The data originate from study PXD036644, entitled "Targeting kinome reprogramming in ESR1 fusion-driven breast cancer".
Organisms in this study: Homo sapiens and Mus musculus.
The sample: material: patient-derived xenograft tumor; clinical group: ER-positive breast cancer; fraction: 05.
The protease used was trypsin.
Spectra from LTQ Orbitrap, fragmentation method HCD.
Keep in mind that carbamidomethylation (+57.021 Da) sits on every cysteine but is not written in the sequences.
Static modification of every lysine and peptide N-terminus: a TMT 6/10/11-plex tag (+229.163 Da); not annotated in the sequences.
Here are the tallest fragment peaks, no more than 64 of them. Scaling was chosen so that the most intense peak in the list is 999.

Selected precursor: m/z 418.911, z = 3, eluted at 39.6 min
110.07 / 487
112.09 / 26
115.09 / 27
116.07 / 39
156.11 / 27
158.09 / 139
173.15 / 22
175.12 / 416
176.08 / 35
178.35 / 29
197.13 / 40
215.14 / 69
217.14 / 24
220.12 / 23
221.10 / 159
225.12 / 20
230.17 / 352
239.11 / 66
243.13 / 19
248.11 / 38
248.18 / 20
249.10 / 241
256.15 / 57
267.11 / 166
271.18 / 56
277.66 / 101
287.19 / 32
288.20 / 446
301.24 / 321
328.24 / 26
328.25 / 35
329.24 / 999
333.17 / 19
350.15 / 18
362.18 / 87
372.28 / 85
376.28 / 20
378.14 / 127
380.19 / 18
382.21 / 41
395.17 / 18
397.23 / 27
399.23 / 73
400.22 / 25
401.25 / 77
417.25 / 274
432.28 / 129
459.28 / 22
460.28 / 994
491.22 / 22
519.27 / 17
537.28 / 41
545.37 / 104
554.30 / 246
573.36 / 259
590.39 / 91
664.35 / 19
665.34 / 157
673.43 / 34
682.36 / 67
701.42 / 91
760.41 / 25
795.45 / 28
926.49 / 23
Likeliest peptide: VMLQHELR (very high)
Modified residues: only the fixed ones | Molecular formula: C52[13C]4H96N15[15N]O14S | Cleavages seen: 7 of 7 | Measured neutral mass: 1253.711 Da
Annotation: imm H at 110.07, imm R-17 at 112.09, y1-17 at 158.09, y1 at 175.12, internal-EL-28 at 215.14, internal-EL-18 at 225.12, tag ion at 230.17, internal-HE-28 at 239.11, internal-EL at 243.13, internal-HE-18 at 249.10, internal-HE at 267.11, y2-17 at 271.18, y4^2+ at 277.66, y2 at 288.20, a1 at 301.24, b1 at 329.24, y5-17^2+ at 333.17, internal-HEL-18 at 362.18, internal-HEL at 380.19, internal-QHE at 395.17, y3-18 at 399.23, y3-17 at 400.22, y3 at 417.25, a2 at 432.28, b2 at 460.28, y4-17 at 537.28, a3 at 545.37, y4 at 554.30, b3 at 573.36, y5-18 at 664.35, y5-17 at 665.34, a4 at 673.43, y5 at 682.36, b4 at 701.42, y6 at 795.45, y7 at 926.49